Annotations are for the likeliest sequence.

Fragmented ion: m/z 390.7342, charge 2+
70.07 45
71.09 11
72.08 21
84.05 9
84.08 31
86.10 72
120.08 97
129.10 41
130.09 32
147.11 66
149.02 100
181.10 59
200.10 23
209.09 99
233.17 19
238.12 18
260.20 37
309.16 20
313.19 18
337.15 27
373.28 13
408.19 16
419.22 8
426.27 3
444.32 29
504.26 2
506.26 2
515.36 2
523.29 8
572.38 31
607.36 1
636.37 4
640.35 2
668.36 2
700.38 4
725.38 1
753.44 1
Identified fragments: 147.11 is y(1)+ +K, 260.20 is y(2)+ +L, 373.28 is y(3)+ +L, 444.32 is y(4)+ +A, 515.36 is y(5)+ +A, 572.38 is y(6)+ +G, 209.09 is b(2)+ +[Glu->pyro-Glu]-EP, 337.15 is b(4)+ +GA, 408.19 is b(5)+ +A, 129.10 is y(1)-H2O+, 130.09 is y(1)-NH3+, 84.05 is a(1)+, 181.10 is a(2)+, 238.12 is a(3)+, 309.16 is a(4)+, 200.10 is int. GAA, 313.19 is int. GAAL, 70.07 is immonium P, 84.08 is immonium K-NH3, 86.10 is immonium L/I
Suggested sequence: [Glu->pyro-Glu]-EPGAALLK (75%)

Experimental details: Sample species: Mus musculus. Proteins were digested with trypsin. Spectra were acquired by HCD fragmentation; the instrument was Q Exactive HF-X.